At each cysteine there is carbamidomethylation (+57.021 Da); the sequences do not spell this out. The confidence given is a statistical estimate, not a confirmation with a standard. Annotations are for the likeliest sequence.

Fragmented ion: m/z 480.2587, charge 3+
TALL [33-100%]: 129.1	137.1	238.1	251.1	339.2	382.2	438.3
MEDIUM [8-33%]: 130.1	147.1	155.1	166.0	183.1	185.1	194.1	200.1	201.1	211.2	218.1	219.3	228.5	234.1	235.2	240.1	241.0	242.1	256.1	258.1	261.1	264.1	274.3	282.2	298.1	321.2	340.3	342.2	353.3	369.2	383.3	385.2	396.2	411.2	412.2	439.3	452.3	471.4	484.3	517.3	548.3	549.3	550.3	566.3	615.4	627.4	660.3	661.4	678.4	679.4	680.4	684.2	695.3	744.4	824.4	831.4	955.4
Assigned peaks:
185.1 y1
282.2 y2
339.2 y3
438.3 y4
566.3 y5
695.3 y6
824.4 y7
955.4 y8
274.3 b2
484.3 b4
744.4 b6
321.2 y3-H2O
548.3 y5-H2O
549.3 y5-NH3
353.3 b3-H2O
439.3 y4 13C
550.3 y5-NH3 13C
Suggested sequence: K[Label:13C(6)15N(2)]HPLMEEQVGPR[Label:13C(6)15N(4)], 0.99
Molecular formula: C49[13C]12H101N13[15N]6O18S
Precursor error: +1.8 ppm
Share of listed intensity explained: 29%
Cleavages seen: 9 of 11
Organism: Homo sapiens
Order taken from the database: K1-H2, P3-L4

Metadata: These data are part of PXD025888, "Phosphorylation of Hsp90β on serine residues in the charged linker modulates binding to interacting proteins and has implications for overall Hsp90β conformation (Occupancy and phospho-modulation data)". Species of origin: Homo sapiens. MS instrument: Orbitrap Fusion. Fragment tolerance: 0.5 m/z.